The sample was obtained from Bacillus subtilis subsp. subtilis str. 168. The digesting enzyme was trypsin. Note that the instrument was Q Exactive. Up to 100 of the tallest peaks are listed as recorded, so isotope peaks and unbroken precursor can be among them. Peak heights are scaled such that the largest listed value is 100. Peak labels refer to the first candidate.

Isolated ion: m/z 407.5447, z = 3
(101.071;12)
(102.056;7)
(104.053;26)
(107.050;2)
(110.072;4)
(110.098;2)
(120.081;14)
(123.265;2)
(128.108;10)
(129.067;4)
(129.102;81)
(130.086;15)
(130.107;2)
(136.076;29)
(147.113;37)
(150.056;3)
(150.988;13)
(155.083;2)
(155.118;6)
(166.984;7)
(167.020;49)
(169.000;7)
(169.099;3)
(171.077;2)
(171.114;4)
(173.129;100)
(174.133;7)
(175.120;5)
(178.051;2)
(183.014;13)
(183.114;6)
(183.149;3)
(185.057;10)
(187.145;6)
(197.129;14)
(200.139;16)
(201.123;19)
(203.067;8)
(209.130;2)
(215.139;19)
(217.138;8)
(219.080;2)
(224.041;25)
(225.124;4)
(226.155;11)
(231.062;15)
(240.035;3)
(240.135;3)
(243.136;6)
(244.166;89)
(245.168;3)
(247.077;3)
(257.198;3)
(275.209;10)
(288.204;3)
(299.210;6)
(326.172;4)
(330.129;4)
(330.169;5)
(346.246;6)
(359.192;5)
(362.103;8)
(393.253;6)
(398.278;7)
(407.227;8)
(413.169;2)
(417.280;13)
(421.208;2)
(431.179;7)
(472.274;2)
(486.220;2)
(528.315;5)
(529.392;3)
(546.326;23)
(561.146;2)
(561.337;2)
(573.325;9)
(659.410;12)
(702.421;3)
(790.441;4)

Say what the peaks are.
147.113 [y1], 275.209 [y2], 346.246 [y3], 417.280 [y4], 546.326 [y5], 659.410 [y6], 790.441 [y7], 201.123 [b2], 431.179 [b4], 129.102 [y1-H2O], 130.086 [y1-NH3], 257.198 [y2-H2O], 528.315 [y5-H2O], 183.114 [b2-H2O], 413.169 [b4-H2O], 173.129 [a2], 330.129 [int(VDD)], 362.103 [int(DDM)], 102.056 [Imm-E], 104.053 [Imm-M], 130.107 [y1-H2O 13C], 174.133 [a2 13C]

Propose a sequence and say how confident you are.
#1 TVDDMIEAAKK [very strong]

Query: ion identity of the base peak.
That's a2 at m/z 173.129, in other words the first 2 residues (TV), charge 1+, minus CO.

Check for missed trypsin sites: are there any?
1 (after K10).